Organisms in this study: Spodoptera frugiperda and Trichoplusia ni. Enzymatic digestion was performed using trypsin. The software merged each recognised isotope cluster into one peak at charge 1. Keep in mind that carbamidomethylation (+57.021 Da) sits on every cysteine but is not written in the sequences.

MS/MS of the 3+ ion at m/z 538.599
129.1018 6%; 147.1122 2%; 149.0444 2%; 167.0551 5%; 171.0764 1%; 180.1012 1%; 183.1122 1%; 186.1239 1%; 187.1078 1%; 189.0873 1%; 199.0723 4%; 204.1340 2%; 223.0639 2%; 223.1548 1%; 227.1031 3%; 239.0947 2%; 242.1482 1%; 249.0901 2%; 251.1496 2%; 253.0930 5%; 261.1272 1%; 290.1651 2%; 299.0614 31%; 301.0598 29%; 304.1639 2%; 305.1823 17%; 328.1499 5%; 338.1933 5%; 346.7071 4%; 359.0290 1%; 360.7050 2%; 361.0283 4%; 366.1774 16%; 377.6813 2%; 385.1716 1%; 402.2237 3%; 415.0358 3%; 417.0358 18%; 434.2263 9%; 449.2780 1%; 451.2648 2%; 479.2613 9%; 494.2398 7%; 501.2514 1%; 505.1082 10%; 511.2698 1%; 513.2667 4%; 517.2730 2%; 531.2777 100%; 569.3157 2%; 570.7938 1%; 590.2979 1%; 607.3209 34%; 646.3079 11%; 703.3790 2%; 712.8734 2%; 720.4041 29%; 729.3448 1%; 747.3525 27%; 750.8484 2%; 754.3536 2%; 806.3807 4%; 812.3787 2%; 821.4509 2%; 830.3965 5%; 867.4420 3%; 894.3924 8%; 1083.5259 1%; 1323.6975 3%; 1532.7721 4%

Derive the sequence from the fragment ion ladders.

For the precursor at m/z 538.599 in charge state 3+, the neutral mass is 1612.775 Da.

Beginning at water plus a proton (19.018), read the y ions from the C-terminus:
y1 147.1122: +128.0944 = K
y2 204.1340: +57.0218 = G
y3 305.1823: +101.0483 = T
y4 434.2263: +129.0440 = E
y5 531.2777: +97.0514 = P
y6 646.3079: +115.0302 = D
y7 747.3525: +101.0446 = T
y8 894.3924: +147.0399 = M(+15.99)
The gap from the last y ion to the whole peptide (MH+) is 719.39, which corresponds to unidentified residues

From the N-terminus, the b series, with one proton (1.007) as its origin:
b? 366.1774: +365.1701 = unidentified residues
b? 479.2613: +113.0839 = L/I
b? 607.3209: +128.0596 = Q
b? 720.4041: +113.0832 = L/I
b? 867.4420: +147.0379 = M(+15.99)
b? 1083.5259: +216.0839 = a mass that would fit D + T, or E + S

From these steps alone: [365.1701 Da]LQLM[Oxidation]TDPETGK. L = Leu or Ile.

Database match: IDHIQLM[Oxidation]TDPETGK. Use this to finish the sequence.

- IDH: calculated 365.170, observed 365.1701
Calculated mass 1612.777 Da; observed 1612.775 Da.

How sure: very high, 99%
Explained peaks:
* 531.2777 = y5+
* 607.3209 = b5+
* 720.4041 = b6+
* 747.3525 = y7+
* 305.1823 = y3+
* 366.1774 = b3+
* 646.3079 = y6+
* 434.2263 = y4+
* 479.2613 = b4+
* 894.3924 = y8+
* 494.2398 = internal DHIQ
* 129.1018 = y1-H2O+
* 328.1499 = internal PET
* 253.0930 = internal DH
* 513.2667 = y5-H2O+
* 867.4420 = b7+
* 227.1031 = internal PE
* 204.1340 = y2+
* 147.1122 = y1+
* 249.0901 = internal M[Oxidation]T
* 360.7050 = b6++
* 304.1639 = b5++
* 703.3790 = b6-NH3+
* 451.2648 = a4+
* 251.1496 = internal HI
* 750.8484 = y13++
* 729.3448 = y7-H2O+
* 261.1272 = internal LM[Oxidation]
* 223.1548 = internal HI-CO
* 242.1482 = internal IQ
* 1083.5259 = b9+
* 385.1716 = internal PETG
* 590.2979 = b5-NH3+
* 187.1078 = y2-NH3+
* 186.1239 = y2-H2O+